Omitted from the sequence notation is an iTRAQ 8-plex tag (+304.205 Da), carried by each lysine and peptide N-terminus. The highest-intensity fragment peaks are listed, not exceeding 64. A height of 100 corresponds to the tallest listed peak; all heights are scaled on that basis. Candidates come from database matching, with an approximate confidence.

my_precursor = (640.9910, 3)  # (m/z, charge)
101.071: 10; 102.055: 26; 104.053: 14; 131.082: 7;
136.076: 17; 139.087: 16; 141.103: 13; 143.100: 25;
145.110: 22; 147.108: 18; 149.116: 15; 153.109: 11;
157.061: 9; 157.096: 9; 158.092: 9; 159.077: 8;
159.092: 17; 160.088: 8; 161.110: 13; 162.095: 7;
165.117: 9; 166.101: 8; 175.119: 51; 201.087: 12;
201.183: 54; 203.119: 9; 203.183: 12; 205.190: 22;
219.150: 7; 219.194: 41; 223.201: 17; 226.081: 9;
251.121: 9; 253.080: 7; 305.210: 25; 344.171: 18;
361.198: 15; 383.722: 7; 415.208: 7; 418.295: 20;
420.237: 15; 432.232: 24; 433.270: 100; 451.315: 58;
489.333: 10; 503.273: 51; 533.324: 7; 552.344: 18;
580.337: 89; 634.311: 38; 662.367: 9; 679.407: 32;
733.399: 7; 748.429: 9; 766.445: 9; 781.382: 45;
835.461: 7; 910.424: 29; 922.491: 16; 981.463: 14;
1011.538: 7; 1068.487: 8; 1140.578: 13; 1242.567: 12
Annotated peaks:
433.270: b1
580.337: b2
503.273: y4
175.119: y1
781.382: y6
634.311: y5
679.407: b3
910.424: y7
102.055: imm. E
305.210: tag ion
432.232: y3
552.344: a2
344.171: y2-NH3
159.092: imm. W
922.491: b6-H2O
361.198: y2
104.053: imm. M
981.463: y8
1140.578: b8
201.087: int AE
1242.567: y11
101.071: imm. Q
158.092: y1-NH3
766.445: b4
748.429: b4-H2O
159.077: int SA
1068.487: y9
835.461: b5-H2O
415.208: y3-NH3
131.082: int SA-CO
1011.538: b7
First choice: QFVSSSAEFMAAWR (99%)
Mass error: +0.3 ppm
Share of listed intensity explained: 59%
Species: Acanthochromis polyacanthus
Observed mass: 1919.951 Da
Order taken from the database: none

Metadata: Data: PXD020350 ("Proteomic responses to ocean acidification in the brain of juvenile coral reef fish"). Organism(s): Acanthochromis polyacanthus. Conditions of this sample: material: whole brain; time: juvenile, 5 weeks old; extract: protein, tryptic peptides, SCX fractionated; mixed channels: control and elevated CO2 (short-term, long-term, inter-generational) for sensitive and tolerant parental phenotypes. The protease here was trypsin. The instrument was Q Exactive HF.